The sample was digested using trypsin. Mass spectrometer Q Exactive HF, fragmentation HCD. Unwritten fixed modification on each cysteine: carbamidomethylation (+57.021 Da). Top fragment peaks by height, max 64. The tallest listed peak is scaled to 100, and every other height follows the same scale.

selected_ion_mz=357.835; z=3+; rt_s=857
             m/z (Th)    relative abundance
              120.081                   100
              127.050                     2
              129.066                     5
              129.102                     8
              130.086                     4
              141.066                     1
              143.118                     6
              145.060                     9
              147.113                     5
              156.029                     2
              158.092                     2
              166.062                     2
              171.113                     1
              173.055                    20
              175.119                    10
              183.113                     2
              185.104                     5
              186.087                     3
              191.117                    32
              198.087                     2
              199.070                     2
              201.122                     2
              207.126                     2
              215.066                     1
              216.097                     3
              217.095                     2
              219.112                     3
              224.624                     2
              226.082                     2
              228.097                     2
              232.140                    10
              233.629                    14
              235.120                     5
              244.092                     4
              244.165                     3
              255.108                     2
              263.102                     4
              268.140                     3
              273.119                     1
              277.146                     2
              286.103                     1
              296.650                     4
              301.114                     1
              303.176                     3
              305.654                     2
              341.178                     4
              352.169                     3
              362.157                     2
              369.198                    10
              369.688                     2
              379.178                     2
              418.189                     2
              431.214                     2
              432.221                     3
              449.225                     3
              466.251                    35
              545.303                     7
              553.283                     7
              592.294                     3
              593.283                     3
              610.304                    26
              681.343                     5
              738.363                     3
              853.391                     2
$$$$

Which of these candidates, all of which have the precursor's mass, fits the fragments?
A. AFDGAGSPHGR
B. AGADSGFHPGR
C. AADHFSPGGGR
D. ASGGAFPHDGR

The peptide is AFDGAGSPHGR (A).

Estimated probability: 99%
Explained peaks: 120.081 -> immonium F, 127.050 -> int. GS-H2O, 129.066 -> int. GA, 145.060 -> int. GS, 158.092 -> y1-NH3, 173.055 -> int. DG, 175.119 -> y1, 185.104 -> y3²⁺, 186.087 -> int. GAG, 191.117 -> a2, 198.087 -> int. AGS-H2O, 207.126 -> int. PH-CO, 216.097 -> int. AGS, 219.112 -> b2, 232.140 -> y2, 233.629 -> y4²⁺, 235.120 -> int. PH, 244.092 -> int. DGA, 263.102 -> int. FD, 268.140 -> y5-H2O²⁺, 273.119 -> int. GAGS, 277.146 -> y5²⁺, 296.650 -> y6-H2O²⁺, 301.114 -> int. DGAG, 305.654 -> y6²⁺, 341.178 -> y7²⁺, 352.169 -> y3-NH3, 369.198 -> y3, 369.688 -> y8²⁺, 418.189 -> y9-H2O²⁺, 449.225 -> y4-NH3, 466.251 -> y4, 553.283 -> y5, 592.294 -> y6-H2O, 593.283 -> y6-NH3, 610.304 -> y6, 681.343 -> y7, 738.363 -> y8, 853.391 -> y9